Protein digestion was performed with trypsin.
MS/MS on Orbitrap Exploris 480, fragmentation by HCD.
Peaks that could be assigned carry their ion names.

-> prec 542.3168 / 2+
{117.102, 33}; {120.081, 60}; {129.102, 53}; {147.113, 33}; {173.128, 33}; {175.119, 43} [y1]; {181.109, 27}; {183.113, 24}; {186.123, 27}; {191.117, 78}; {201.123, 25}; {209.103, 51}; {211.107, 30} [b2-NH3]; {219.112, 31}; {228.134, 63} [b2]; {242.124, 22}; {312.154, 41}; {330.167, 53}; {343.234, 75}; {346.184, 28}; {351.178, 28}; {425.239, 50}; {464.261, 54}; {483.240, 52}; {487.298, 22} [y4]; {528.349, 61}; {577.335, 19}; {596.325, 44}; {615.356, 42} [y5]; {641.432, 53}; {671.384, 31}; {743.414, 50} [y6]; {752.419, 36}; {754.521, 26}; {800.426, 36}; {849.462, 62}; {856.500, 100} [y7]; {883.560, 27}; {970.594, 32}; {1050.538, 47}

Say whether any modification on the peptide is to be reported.
Modifications to report: none.

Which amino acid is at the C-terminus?
Arginine [R].

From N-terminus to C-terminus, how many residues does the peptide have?
9 residues long.

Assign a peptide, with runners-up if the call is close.
VQLQQALQR [high]
Probable second peptide in the scan: HAAALIGGSPGVLHGNR, 3+, precursor 542.97. Ions: 209.103 [b2]; 346.184 [y3]; 351.178 [b4]; 464.261 [b5]; 483.240 [y4]; 596.325 [y5]; 752.419 [y7]; 849.462 [y8]; 1050.538 [y11]